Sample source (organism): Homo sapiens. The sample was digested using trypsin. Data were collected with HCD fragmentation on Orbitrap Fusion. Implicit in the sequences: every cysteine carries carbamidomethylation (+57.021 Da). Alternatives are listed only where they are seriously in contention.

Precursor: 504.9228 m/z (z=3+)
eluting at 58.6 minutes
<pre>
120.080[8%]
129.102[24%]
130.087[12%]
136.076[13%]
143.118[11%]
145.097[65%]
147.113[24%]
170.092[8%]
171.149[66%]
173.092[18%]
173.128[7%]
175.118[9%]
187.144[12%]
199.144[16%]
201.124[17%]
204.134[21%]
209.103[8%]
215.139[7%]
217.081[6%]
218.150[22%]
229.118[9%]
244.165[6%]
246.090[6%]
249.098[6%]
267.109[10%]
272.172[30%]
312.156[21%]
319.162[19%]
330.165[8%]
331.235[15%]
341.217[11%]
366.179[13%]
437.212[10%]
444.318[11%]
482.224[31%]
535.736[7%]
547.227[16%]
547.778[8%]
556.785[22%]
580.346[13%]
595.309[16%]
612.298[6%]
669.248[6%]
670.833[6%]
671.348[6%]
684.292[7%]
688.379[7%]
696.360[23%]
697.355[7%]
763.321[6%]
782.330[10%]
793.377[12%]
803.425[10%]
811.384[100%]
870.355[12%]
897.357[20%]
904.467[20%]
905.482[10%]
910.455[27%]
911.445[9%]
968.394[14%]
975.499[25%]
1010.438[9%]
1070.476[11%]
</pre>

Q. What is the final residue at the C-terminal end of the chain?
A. Lysine, K.

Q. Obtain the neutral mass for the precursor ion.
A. The value is 1511.747 Da, the product of (m/z − 1.00728) and 3.

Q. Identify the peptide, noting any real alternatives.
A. TAVEHATDEDILAK
Estimated confidence: 0.99

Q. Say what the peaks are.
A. a2 145.097, y9 975.499, y1-H2O 129.102, y1 147.113, y2 218.150, y10(2+) 556.785, y8 904.467, b2 173.092, y2-NH3 201.124, y3 331.235, int(VEH) 366.179, y1-NH3 130.087, y4 444.318, int(AVEH) 437.212, y7 803.425, y10-H2O(2+) 547.778, y13-H2O(2+) 697.355, a3 244.165, y11-H2O(2+) 612.298, y12(2+) 670.833

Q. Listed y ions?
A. y1, y2, y3, y4, y7, y8, y9, y10 and y12.